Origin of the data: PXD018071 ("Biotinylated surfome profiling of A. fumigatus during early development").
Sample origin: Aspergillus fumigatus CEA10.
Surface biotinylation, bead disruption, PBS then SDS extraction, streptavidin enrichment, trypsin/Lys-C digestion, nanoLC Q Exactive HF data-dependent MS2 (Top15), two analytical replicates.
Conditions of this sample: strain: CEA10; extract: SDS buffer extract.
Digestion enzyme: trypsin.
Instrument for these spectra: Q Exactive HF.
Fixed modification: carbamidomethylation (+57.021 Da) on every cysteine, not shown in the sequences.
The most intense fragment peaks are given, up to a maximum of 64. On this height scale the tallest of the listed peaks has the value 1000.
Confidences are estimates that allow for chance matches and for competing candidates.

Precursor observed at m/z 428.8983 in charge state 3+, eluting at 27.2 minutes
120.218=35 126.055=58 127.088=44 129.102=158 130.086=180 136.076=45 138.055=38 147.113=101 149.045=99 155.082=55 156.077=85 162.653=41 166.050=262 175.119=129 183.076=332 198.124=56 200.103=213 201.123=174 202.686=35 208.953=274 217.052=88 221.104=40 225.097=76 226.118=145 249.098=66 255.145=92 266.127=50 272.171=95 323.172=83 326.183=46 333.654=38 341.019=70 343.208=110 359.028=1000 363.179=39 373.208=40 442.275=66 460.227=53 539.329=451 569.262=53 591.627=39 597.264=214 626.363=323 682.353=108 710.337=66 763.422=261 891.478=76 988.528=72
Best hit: AQPPQHSPVAPR (99%)
Precursor error: -0.3 ppm
Share of listed intensity explained: 40%
Bonds covered: 10 of 11
Source protein: RNA polymerase II degradation factor 1 (KXV57_007049, A0A8H4HSN5)
Position in protein: 458-469
Taxon: Aspergillus fumigatus
Stretches of unproven order: A1-Q2
Fragment ions:
175.119,y1
183.076,b2-NH3
200.103,b2
255.145,y2-NH3
272.171,y2
323.172,int. QPP
326.183,y3-NH3
343.208,y3
363.179,int. PQH
373.208,y7-H2O++
442.275,y4
460.227,int. PPQH
539.329,y5
626.363,y6
763.422,y7
891.478,y8
988.528,y9